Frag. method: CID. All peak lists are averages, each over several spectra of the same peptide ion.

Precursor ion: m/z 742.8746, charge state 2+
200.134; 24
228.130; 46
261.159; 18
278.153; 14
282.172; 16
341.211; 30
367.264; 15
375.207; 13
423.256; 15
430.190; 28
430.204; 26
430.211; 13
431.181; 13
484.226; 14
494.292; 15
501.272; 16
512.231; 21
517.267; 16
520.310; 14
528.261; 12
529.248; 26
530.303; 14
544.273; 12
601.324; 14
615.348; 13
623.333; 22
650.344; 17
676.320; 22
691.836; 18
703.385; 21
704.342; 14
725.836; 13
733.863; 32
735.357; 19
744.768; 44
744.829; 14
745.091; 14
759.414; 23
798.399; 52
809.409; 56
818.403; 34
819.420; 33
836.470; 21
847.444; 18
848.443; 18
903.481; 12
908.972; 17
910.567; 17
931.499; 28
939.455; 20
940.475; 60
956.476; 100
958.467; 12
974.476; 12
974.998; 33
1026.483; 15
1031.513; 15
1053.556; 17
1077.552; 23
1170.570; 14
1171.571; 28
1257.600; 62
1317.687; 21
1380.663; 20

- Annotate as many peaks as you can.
  423.256 is y3 +IYK; 494.292 is y4 +A; 623.333 is y5 +E; 809.409 is y6 +W; 956.476 is y7 +F; 1170.570 is y9 +DV; 1257.600 is y10 +S; 228.130 is b2 +NL; 430.190 is b4 +SD; 676.320 is b6 +VF; 939.455 is y7-NH3; 512.231 is b5-NH3; 200.134 is a2; 733.863 is p-H2O^2+

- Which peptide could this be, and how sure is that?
    NLSDVFWEAIYK: 99%

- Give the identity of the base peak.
  The peak at m/z 956.476 is the ion y7, which here means the last 7 residues (FWEAIYK), charge 1+.

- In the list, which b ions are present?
  b2, b4 and b6.

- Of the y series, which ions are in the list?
  y3, y4, y5, y6, y7, y9 and y10.